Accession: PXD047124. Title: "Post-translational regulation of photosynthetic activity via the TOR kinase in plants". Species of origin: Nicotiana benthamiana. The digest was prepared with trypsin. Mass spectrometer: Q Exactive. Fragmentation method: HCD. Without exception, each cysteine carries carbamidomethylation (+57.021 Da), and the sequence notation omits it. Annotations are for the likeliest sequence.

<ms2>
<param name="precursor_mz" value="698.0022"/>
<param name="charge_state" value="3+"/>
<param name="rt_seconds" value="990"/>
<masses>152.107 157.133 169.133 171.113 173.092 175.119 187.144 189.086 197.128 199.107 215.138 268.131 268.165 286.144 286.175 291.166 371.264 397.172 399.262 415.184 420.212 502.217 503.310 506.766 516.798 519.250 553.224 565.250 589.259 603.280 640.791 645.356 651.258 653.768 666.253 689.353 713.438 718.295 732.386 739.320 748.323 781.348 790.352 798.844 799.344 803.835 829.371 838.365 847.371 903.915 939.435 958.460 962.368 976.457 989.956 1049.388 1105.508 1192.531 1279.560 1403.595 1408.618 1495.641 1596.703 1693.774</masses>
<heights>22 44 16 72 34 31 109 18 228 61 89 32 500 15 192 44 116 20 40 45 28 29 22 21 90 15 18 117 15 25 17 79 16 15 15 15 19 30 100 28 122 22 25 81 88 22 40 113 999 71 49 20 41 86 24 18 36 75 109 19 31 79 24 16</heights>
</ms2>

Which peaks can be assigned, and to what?
y3 +GSK = 291.166, y4 +E = 420.212, y6 +PK = 645.356, y7 +S = 732.386, y9 +ED = 976.457, y10 +E = 1105.508, y11 +S = 1192.531, y12 +S = 1279.560, y13 +E = 1408.618, y14 +S = 1495.641, y14++ = 748.323, y15 +T = 1596.703, y15++ = 798.844, y16++ +P = 847.371, y17++ +L = 903.915, y18++ +A = 939.435, y19++ +T = 989.956, b2 +LT = 215.138, b3 +A = 286.175, b4 +L = 399.262, y9-H2O = 958.460, y14-H2O++ = 739.320, y16-H2O++ = 838.365, b2-H2O = 197.128, b3-H2O = 268.165, a2 = 187.144, a4 = 371.264, int. PT-CO = 171.113, int. TA = 173.092, int. TS = 189.086, int. PT = 199.107, int. PTSE = 415.184, int. PTSES = 502.217, y15++ iso1 = 799.344

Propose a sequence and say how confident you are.
LTALPTSESSEEDSPKEGSK (prob. 0.99)

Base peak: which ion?
The ion y16++ gives the peak at m/z 847.371; it corresponds to the last 16 residues (PTSESSEEDSPKEGSK), charge 2+.